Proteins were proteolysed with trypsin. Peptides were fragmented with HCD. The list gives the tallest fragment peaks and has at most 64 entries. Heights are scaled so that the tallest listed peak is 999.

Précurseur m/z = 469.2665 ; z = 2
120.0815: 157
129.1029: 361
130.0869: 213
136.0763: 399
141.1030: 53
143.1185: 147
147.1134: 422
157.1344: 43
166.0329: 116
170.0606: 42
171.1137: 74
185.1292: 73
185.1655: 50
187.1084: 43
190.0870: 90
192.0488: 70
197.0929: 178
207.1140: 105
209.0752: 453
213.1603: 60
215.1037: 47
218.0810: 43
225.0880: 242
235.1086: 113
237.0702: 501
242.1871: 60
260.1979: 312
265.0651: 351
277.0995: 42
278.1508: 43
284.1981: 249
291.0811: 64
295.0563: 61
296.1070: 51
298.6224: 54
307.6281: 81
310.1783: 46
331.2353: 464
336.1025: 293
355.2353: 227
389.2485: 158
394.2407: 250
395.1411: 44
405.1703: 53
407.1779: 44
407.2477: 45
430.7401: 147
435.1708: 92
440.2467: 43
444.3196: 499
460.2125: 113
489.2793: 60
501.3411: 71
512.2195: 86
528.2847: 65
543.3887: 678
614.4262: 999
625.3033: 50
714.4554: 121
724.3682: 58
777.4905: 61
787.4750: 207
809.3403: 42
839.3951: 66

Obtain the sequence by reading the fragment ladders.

From precursor m/z 469.2665 and charge 2+, the neutral mass comes to 936.518 Da.

Start at 19.018 (water plus a proton) and follow the y series from the C-terminus:
y1 147.1134: +128.0956 = K
y2 260.1979: +113.0845 = L/I
y3 331.2353: +71.0374 = A
y4 444.3196: +113.0843 = L/I
y5 543.3887: +99.0691 = V
y6 614.4262: +71.0375 = A
y7 777.4905: +163.0643 = Y
Difference between MH+ and the last y ion: 160.04 = C(+57.02)

Matched peptide: C[Carbamidomethyl]YAVIALK. Calculated mass: 936.510 Da. These steps cannot tell L from I.

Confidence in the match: very high
What each peak is: y1 = 147.1134, y2 = 260.1979, y3 = 331.2353, y4 = 444.3196, y5 = 543.3887, y6 = 614.4262, y7 = 777.4905, y7++ = 389.2485, b3 = 395.1411, y1-H2O = 129.1029, y1-NH3 = 130.0869, y2-H2O = 242.1871, a2 = 296.1070, int AV-CO = 143.1185, int IA-CO = 157.1344, int AV = 171.1137, int IA = 185.1292, int VI-CO = 185.1655, int YA-CO = 207.1140, int VI = 213.1603, int YA = 235.1086, int AVI = 284.1981, int AVIA = 355.2353, Y immonium = 136.0763